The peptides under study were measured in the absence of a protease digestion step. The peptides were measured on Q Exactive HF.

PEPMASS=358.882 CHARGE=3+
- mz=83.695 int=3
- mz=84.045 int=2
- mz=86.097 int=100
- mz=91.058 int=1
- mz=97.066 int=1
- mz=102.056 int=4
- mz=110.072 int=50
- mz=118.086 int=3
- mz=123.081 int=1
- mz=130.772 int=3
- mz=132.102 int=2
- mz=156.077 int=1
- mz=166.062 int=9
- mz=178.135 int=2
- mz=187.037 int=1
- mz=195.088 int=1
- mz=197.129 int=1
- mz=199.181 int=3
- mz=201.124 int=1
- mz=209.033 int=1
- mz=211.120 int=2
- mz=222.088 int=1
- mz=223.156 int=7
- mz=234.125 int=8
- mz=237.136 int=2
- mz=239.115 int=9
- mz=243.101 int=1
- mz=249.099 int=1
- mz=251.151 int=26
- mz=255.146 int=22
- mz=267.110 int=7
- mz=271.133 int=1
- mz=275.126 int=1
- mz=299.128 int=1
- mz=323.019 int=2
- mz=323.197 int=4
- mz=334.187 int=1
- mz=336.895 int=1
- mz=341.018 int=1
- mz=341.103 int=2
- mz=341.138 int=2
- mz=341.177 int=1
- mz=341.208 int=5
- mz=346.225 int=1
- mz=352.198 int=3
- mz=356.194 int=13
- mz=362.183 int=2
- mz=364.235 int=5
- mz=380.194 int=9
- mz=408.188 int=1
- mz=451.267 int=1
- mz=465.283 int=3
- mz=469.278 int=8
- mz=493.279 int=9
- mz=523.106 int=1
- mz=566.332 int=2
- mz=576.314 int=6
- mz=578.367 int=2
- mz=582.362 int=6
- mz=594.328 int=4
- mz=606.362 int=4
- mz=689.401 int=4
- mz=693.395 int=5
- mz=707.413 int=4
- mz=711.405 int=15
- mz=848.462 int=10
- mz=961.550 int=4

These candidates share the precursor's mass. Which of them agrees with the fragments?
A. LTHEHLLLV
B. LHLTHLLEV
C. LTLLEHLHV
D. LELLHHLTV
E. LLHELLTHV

Answer E: LLHELLTHV.

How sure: secure, 99%
Fragment ions: imm E-H2O (84.045); imm L/I (86.097); imm E (102.056); imm H (110.072); y(1) (118.086); a(2) (199.181); int TH-CO (211.120); int LH-CO (223.156); y(2)-H2O (237.136); int TH (239.115); int HE-H2O (249.099); int LH (251.151); y(2) (255.146); int HE (267.110); int LTH-H2O (334.187); b(3)-H2O (346.225); int LTH (352.198); y(3) (356.194); int LHE-H2O (362.183); b(3) (364.235); int LHE (380.194); y(4)-H2O (451.267); a(4) (465.283); y(4) (469.278); b(4) (493.279); a(5) (578.367); y(5) (582.362); b(5) (606.362); y(6)-H2O (693.395); y(6) (711.405); y(7) (848.462); y(8) (961.550)